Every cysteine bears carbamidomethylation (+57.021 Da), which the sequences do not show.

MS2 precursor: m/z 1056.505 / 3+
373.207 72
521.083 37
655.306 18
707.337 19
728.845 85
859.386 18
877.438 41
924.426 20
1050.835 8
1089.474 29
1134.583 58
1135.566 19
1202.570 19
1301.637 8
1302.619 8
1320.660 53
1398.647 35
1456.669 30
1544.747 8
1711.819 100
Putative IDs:
* AVGDASDKDNKHAFPYMWGSIGIGYNPEK: 90%
Molecular formula: C142H207N37O44S; Intensity explained: 80%; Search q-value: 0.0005; From protein: Spermidine/putrescine ABC transporter-periplasmic subunit (spuD, Q88CJ9); Residues: 115-143; Observed mass: 3166.493 Da; Order taken from the database: A1-D9, N10-A13, P15-M17, G19-S20, G22-I23, G24-N26, P27-K29
Ions assigned:
  373.21 y3
  655.31 b13^2+
  707.34 y6
  728.85 b14^2+
  859.39 b9
  877.44 y8
  924.43 b17^2+
  1050.84 prec-NH3^3+
  1089.47 b20^2+
  1134.58 y11
  1320.66 y12
  1456.67 b14
  1711.82 y15

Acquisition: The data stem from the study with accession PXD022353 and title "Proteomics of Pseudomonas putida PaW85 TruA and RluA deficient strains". The analysed material came from Pseudomonas putida KT2440. For digestion, trypsin was used. Data were collected on LTQ Orbitrap XL.